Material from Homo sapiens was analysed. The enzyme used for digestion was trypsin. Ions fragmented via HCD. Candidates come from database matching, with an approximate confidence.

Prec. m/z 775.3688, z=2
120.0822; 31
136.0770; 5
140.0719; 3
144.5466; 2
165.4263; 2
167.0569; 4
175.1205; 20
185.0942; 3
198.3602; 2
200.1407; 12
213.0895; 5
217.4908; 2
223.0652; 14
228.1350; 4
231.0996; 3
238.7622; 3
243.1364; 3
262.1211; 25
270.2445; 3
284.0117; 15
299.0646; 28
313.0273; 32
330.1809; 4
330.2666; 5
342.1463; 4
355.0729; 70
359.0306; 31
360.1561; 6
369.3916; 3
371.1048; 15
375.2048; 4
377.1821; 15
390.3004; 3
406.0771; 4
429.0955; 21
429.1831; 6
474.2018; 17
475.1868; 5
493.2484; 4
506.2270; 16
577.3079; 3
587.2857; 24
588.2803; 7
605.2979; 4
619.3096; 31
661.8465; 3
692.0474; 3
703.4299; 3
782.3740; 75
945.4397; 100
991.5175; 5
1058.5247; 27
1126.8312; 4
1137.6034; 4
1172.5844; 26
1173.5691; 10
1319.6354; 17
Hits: {"ETFNLYYLESDR": "firm"}
Theoretical neutral mass: 1548.7096 Da
Precursor mass error: +8.6 ppm
From protein: Ephrin type-A receptor 8 (EPHA8, P29322)
Species: Homo sapiens
Observed mass: 1548.723 Da
Residues whose order the peaks leave open: E1-T2, F3-N4, S10-D11
Marked peaks: 120.0822 Imm-F | 136.0770 Imm-Y | 175.1205 y_1 | 200.1407 internal-NL-CO | 213.0895 b_2-H2O | 228.1350 internal-NL | 231.0996 b_2 | 243.1364 internal-LE | 262.1211 internal-FN | 360.1561 b_3-H2O | 375.2048 internal-FNL | 377.1821 y_3 | 474.2018 b_4-H2O | 475.1868 b_4-NH3 | 506.2270 y_4 | 587.2857 b_5-H2O | 605.2979 b_5 | 619.3096 y_5 | 782.3740 y_6 | 945.4397 y_7 | 1058.5247 y_8 | 1319.6354 y_10